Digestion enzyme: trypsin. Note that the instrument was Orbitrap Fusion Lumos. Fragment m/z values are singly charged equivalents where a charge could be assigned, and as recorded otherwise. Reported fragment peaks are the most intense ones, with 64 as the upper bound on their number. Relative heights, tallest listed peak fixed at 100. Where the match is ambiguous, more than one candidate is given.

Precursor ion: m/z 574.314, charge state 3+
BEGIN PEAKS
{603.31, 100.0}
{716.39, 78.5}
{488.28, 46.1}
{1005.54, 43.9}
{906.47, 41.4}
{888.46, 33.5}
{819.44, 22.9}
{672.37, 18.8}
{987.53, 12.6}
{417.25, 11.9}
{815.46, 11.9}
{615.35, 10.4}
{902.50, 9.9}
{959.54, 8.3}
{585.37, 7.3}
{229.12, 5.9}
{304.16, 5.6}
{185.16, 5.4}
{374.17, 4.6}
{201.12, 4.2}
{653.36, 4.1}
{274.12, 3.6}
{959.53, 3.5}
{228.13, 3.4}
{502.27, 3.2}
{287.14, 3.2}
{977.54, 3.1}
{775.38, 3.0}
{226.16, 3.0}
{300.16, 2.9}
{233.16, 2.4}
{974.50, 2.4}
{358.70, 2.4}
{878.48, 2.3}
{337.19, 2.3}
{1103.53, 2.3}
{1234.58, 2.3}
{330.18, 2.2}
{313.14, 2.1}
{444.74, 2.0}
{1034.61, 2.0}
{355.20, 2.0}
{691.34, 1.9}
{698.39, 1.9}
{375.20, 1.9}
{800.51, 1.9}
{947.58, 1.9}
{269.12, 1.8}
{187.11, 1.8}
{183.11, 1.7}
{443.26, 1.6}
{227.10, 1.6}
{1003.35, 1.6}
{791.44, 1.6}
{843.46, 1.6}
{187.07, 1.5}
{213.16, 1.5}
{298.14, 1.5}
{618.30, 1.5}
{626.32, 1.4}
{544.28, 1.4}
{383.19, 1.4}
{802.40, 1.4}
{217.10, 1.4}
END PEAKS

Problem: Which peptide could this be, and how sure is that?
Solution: KPEFIGFSVIDAIER [very strong, 99%]

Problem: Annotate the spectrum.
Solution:
int. VI-CO: 185.16
int. DA: 187.07
int. SV: 187.11
int. ID-CO: 201.12
int. VI: 213.16
b(2): 226.16
int. PE: 227.10
int. ID: 229.12
y(2)-NH3: 287.14
int. IDA: 300.16
y(2): 304.16
b(3)-H2O: 337.19
b(3): 355.20
y(6)^2: 358.70
int. PEF: 374.17
y(3): 417.25
b(8)-H2O^2: 444.74
y(4): 488.28
b(4): 502.27
int. PEFIG: 544.28
y(5): 603.31
b(5): 615.35
b(6): 672.37
int. PEFIGF: 691.34
y(6)-H2O: 698.39
y(6): 716.39
y(7): 815.46
b(7): 819.44
a(8): 878.48
b(8)-H2O: 888.46
y(8): 902.50
b(8): 906.47
a(9): 977.54
b(9)-H2O: 987.53
b(9): 1005.54

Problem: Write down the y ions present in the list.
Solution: y2, y3, y4, y5, y6, y7 and y8.

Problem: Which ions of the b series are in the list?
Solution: b2, b3, b4, b5, b6, b7, b8 and b9.